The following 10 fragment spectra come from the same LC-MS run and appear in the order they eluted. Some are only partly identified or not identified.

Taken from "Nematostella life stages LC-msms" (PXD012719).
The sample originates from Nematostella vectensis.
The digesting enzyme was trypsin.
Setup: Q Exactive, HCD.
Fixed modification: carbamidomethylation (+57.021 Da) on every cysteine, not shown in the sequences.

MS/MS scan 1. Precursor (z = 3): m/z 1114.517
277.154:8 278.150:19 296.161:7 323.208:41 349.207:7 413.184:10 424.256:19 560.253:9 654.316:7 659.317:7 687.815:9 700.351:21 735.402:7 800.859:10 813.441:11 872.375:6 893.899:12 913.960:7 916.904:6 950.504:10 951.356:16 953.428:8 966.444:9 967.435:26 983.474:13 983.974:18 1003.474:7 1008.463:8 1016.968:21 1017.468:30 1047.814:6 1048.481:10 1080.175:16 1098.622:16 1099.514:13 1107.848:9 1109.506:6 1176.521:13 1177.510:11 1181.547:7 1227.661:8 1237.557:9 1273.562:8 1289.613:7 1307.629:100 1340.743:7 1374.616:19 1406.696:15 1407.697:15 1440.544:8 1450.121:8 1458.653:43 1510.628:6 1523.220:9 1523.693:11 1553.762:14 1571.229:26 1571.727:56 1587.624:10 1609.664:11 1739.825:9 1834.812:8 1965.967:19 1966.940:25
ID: TPPKPVDEDEEHPEWFVPEMHLSTYTTK isolated at M+2, fairly high
Chemical formula: C151H219N35O49S; Intensity explained: 68%
Peak labels:
m/z 278.15: b3-18
m/z 296.16: b3
m/z 323.21: internal-PPK
m/z 349.21: y3
m/z 413.18: internal-PEW
m/z 424.26: b4
m/z 560.25: internal-PEWF
m/z 654.32: y11(2+)
m/z 659.32: internal-PEWFV
m/z 687.82: b12(2+)
m/z 700.35: y6
m/z 735.40: b7
m/z 800.86: b14(2+)
m/z 813.44: y7
m/z 893.90: b15(2+)
m/z 967.44: b16(2+)
m/z 983.47: y16(2+)
m/z 983.97: y16(2+)+i
m/z 1008.46: b17-17(2+)
m/z 1016.97: b17(2+)
m/z 1017.47: b17(2+)+i
m/z 1080.18: y27(3+)
m/z 1107.85: precursor-18(3+)
m/z 1237.56: b11
m/z 1289.61: y11-18
m/z 1307.63: y11
m/z 1374.62: b12
m/z 1406.70: y12
m/z 1407.70: y12+i
m/z 1458.65: y24(2+)
m/z 1553.76: y13
m/z 1571.23: y26(2+)
m/z 1571.73: y26(2+)+i

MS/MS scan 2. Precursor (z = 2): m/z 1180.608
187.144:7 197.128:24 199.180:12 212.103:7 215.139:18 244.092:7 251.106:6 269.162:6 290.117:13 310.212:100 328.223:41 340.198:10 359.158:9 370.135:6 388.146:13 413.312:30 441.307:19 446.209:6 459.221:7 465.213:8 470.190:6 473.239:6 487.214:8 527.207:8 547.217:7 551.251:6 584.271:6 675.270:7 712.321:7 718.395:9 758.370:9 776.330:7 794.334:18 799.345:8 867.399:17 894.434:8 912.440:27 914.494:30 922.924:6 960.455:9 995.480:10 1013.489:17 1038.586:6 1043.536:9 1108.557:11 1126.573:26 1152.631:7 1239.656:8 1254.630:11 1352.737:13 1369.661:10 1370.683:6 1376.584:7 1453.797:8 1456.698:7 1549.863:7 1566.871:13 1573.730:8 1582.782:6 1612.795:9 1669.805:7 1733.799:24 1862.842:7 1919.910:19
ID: ITLIPNKEENSLTIQDSGVGMT, high
Chemical formula: C100H170N26O37S; Intensity explained: 54%
Peak labels:
m/z 187.14: a2
m/z 197.13: b2-18
m/z 212.10: internal-PN
m/z 215.14: b2
m/z 244.09: internal-EN
m/z 251.11: y2
m/z 290.12: y3-18
m/z 310.21: b3-18
m/z 328.22: b3
m/z 340.20: internal-PNK
m/z 359.16: internal-DSGV
m/z 388.15: internal-QDSG
m/z 413.31: a4
m/z 441.31: b4
m/z 446.21: y5-18
m/z 551.25: y6
m/z 712.32: internal-PNKEEN
m/z 718.40: b13-18(2+)
m/z 776.33: y8-18
m/z 794.33: y8
m/z 960.46: y18(2+)
m/z 1038.59: b9
m/z 1152.63: b10
m/z 1239.66: b11
m/z 1352.74: b12
m/z 1453.80: b13
m/z 1566.87: b14
m/z 1919.91: y18

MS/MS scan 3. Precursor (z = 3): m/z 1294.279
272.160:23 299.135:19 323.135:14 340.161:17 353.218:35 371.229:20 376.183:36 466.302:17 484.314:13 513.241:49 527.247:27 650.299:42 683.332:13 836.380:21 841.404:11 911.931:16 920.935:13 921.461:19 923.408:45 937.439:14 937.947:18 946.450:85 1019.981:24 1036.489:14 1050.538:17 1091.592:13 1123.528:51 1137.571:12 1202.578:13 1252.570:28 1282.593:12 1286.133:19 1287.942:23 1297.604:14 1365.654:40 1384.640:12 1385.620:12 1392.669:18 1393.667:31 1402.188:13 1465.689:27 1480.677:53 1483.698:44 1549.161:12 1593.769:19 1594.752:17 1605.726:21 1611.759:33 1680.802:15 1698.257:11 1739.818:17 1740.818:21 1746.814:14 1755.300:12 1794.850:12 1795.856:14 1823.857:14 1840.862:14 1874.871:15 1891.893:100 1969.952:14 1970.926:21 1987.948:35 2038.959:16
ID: GLTVLWNHESCSVQQTFPNSIDLESLSWHHGGDK isolated at M+2, high
Chemical formula: C170H252N48O55S; Intensity explained: 79%
Peak labels:
m/z 272.16: b3
m/z 299.14: internal-PNS
m/z 353.22: b4-18
m/z 371.23: b4
m/z 376.18: y4
m/z 466.30: b5-18
m/z 484.31: b5
m/z 513.24: y5
m/z 527.25: internal-PNSID
m/z 650.30: y6
m/z 683.33: y12(2+)
m/z 836.38: y7
m/z 911.93: b16-18(2+)
m/z 920.94: b16(2+)
m/z 923.41: y8
m/z 937.44: y17-18(2+)
m/z 937.95: y17-18(2+)+i
m/z 946.45: y17(2+)
m/z 1019.98: y18(2+)
m/z 1036.49: y9
m/z 1050.54: b9
m/z 1123.53: y10
m/z 1137.57: b10
m/z 1252.57: y11
m/z 1287.94: precursor-17(3+)
m/z 1297.60: b11
m/z 1365.65: y12
m/z 1384.64: b12
m/z 1465.69: b13-18
m/z 1480.68: y13
m/z 1483.70: b13
m/z 1593.77: y14
m/z 1611.76: b14
m/z 1680.80: y15
m/z 1698.26: y29(2+)
m/z 1739.82: b15
m/z 1740.82: b15+i
m/z 1794.85: y16
m/z 1795.86: y16+i
m/z 1840.86: b16
m/z 1874.87: y17-17
m/z 1891.89: y17
m/z 1987.95: b17
m/z 2038.96: y18

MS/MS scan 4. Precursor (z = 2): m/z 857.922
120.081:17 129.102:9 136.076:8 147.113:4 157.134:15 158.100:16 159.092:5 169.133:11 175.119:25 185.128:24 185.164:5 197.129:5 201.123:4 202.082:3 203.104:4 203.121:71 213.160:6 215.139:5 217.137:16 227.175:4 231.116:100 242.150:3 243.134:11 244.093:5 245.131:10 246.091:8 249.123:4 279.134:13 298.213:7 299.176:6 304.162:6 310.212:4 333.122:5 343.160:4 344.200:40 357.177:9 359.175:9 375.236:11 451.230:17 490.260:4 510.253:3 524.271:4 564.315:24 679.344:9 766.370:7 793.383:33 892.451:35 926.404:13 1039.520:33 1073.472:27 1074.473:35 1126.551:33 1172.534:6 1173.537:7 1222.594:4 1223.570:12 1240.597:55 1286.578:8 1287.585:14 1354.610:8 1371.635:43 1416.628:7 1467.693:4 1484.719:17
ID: ALLENVFCFEDSLR isolated at M+2, fairly high; else ALLEN[+0.9840]VFCFEDSLR isolated at M+1, very low
A deamidated peptide is hard to tell from a heavier isotope of the unmodified one.
Chemical formula: C76H117N19O24S; Intensity explained: 24%
Peak labels (first sequence):
m/z 120.08: imm. F
m/z 157.13: a2
m/z 175.12: y1
m/z 185.13: b2
m/z 298.21: b3
m/z 375.24: y3
m/z 490.26: y4
m/z 524.27: b5-17
m/z 766.37: y6
m/z 926.40: y7
m/z 1073.47: y8
m/z 1074.47: y8+i
m/z 1172.53: y9
m/z 1173.54: y9+i
m/z 1223.57: b10
m/z 1286.58: y10
m/z 1287.59: y10+i

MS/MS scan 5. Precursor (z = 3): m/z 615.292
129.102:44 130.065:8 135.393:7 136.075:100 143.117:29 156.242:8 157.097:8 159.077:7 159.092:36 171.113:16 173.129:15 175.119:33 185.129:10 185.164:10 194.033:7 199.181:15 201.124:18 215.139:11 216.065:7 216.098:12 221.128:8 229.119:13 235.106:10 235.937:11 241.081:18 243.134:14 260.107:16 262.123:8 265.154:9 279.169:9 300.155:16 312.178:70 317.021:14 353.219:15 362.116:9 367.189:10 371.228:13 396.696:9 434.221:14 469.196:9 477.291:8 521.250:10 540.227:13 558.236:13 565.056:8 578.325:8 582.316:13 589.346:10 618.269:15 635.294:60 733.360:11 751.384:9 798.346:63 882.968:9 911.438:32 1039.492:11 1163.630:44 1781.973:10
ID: EELDAIMQIYNSMQR isolated at M+3, high
Chemical formula: C77H125N21O27S2; Intensity explained: 39%
Peak labels:
m/z 136.08: imm. Y
m/z 175.12: y1
m/z 241.08: b2-18
m/z 300.16: internal-LDA
m/z 434.22: y3
m/z 469.20: b4-18
m/z 521.25: y4
m/z 540.23: b5-18
m/z 558.24: b5
m/z 618.27: y5-17
m/z 635.29: y5
m/z 798.35: y6
m/z 911.44: y7
m/z 1039.49: y8

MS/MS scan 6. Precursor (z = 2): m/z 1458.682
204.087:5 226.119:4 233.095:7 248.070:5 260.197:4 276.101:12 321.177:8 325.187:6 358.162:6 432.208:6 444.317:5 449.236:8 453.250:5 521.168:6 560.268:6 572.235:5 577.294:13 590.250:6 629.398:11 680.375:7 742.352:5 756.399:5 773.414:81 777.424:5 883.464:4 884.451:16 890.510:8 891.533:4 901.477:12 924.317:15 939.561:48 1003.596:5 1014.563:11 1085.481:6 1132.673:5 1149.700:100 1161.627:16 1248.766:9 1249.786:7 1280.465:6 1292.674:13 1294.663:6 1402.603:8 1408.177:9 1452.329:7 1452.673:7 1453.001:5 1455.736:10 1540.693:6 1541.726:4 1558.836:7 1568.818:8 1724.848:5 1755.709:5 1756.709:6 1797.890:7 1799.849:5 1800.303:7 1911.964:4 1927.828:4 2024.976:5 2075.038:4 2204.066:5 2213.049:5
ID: TMLEDLGMDEDDDDAVPLPNVNAAILK isolated at M+2, fairly high
Chemical formula: C123H200N30O47S2; Intensity explained: 32%
Peak labels:
m/z 233.10: b2
m/z 260.20: y2
m/z 325.19: internal-LPN
m/z 358.16: internal-LED
m/z 444.32: y4
m/z 572.24: b5-18
m/z 590.25: b5
m/z 629.40: y6
m/z 939.56: y9
m/z 1132.67: y11-17
m/z 1149.70: y11
m/z 1248.77: y12

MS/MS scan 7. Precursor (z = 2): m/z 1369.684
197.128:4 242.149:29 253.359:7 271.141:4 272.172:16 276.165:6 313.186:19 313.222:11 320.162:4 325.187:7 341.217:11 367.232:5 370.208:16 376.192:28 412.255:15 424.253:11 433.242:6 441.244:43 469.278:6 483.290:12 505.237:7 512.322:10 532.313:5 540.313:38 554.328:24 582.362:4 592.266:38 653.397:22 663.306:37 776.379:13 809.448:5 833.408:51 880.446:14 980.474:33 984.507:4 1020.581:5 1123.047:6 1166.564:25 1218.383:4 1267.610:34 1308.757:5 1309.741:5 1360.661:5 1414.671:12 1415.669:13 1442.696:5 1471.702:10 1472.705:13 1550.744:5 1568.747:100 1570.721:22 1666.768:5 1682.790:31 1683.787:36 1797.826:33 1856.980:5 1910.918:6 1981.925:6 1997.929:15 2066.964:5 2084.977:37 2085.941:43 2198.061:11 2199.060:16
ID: VAAVAGAISSLDNPGFTWFGLASEGGSR isolated at M+1, high
Chemical formula: C122H185N33O39; Intensity explained: 72%
Peak labels:
m/z 242.15: b3
m/z 313.19: internal-AAVA
m/z 313.22: a4
m/z 341.22: b4
m/z 376.19: y4
m/z 412.26: b5
m/z 469.28: b6
m/z 505.24: y5
m/z 512.32: a7
m/z 540.31: b7
m/z 592.27: y6
m/z 653.40: b8
m/z 663.31: y7
m/z 776.38: y8
m/z 809.45: b10-18
m/z 833.41: y9
m/z 980.47: y10
m/z 1166.56: y11
m/z 1267.61: y12
m/z 1360.66: precursor-17(2+)
m/z 1414.67: y13
m/z 1415.67: y13+i
m/z 1471.70: y14
m/z 1472.71: y14+i
m/z 1550.74: y15-18
m/z 1568.75: y15
m/z 1682.79: y16
m/z 1683.79: y16+i
m/z 1797.83: y17
m/z 1910.92: y18
m/z 1997.93: y19
m/z 2066.96: y20-18
m/z 2084.98: y20
m/z 2198.06: y21
m/z 2199.06: y21+i

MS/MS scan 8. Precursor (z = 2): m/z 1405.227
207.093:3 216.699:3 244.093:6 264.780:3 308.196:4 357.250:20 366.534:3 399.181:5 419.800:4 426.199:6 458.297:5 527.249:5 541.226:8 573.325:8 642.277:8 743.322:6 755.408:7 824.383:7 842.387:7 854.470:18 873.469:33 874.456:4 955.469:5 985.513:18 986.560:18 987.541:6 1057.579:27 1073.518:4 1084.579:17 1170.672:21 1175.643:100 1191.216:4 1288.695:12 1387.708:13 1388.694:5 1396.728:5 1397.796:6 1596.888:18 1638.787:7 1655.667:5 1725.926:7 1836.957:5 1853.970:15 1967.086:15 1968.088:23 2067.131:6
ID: TPAEQDTVLQEAQNILALSNVDTPLK isolated at M+1, medium; else TPAEQDTVLQ[+0.9840]EAQNILALSNVDTPLK, very low
A deamidated peptide is hard to tell from a heavier isotope of the unmodified one.
Peak labels (first sequence):
m/z 244.09: internal-QD
m/z 357.25: y3
m/z 399.18: b4
m/z 426.20: internal-PAEQ
m/z 458.30: y4
m/z 527.25: b5
m/z 541.23: internal-PAEQD
m/z 573.33: y5
m/z 642.28: b6
m/z 743.32: b7
m/z 824.38: b8-18
m/z 842.39: b8
m/z 854.47: y16-18(2+)
m/z 873.47: y8
m/z 955.47: b9
m/z 986.56: y9
m/z 1057.58: y10
m/z 1170.67: y11
m/z 1397.80: y13
m/z 1596.89: y15
m/z 1638.79: b15
m/z 1725.93: y16
m/z 1836.96: y17-17
m/z 1853.97: y17
m/z 1967.09: y18
m/z 1968.09: y18+i

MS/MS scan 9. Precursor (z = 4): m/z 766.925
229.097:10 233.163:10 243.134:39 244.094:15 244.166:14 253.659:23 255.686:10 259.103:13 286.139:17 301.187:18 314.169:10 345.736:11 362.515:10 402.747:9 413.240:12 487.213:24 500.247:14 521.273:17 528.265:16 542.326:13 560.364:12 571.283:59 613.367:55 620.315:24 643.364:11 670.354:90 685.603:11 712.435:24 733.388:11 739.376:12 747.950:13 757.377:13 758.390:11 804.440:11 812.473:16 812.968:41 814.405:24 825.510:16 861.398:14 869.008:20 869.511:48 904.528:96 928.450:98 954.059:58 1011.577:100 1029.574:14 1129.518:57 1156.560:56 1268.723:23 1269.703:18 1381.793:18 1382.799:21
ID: DRLDAVSGNLDVALEILEDKALVALQGPK isolated at M+2, high
Chemical formula: C134H228N36O45; Intensity explained: 76%
Peak labels:
m/z 243.13: internal-LE
m/z 244.17: y2
m/z 259.10: internal-SGN
m/z 286.14: internal-DAV
m/z 301.19: y3
m/z 314.17: internal-ALE
m/z 413.24: internal-VALE
m/z 500.25: b4
m/z 521.27: b10(2+)
m/z 542.33: y5
m/z 571.28: b5
m/z 613.37: y6
m/z 670.35: b6
m/z 712.44: y7
m/z 739.38: b7-18
m/z 747.95: y14(2+)
m/z 757.38: b7
m/z 812.47: y15(2+)
m/z 812.97: y15(2+)+i
m/z 814.41: b8
m/z 825.51: y8
m/z 869.01: y16(2+)
m/z 869.51: y16(2+)+i
m/z 904.53: y17(2+)
m/z 928.45: b9
m/z 954.06: y18(2+)
m/z 1011.58: y19(2+)
m/z 1156.56: b11
m/z 1268.72: y12
m/z 1381.79: y13
m/z 1382.80: y13+i

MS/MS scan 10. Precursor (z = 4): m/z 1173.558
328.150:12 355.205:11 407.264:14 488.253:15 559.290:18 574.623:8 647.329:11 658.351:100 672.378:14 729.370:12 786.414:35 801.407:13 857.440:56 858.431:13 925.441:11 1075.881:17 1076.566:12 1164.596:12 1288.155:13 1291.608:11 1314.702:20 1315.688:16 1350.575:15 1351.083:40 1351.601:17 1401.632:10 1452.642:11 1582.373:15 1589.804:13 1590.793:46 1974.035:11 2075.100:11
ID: HSVYEIKDGENEPWFCIMEYATPLLTLYDMSVAQPGELSR isolated at M+2, low
Peak labels:
m/z 658.35: y6
m/z 729.37: b6
m/z 786.41: y7
m/z 857.44: b7
m/z 1350.58: b22(2+)
m/z 1351.08: b22(2+)+i
m/z 1401.63: b12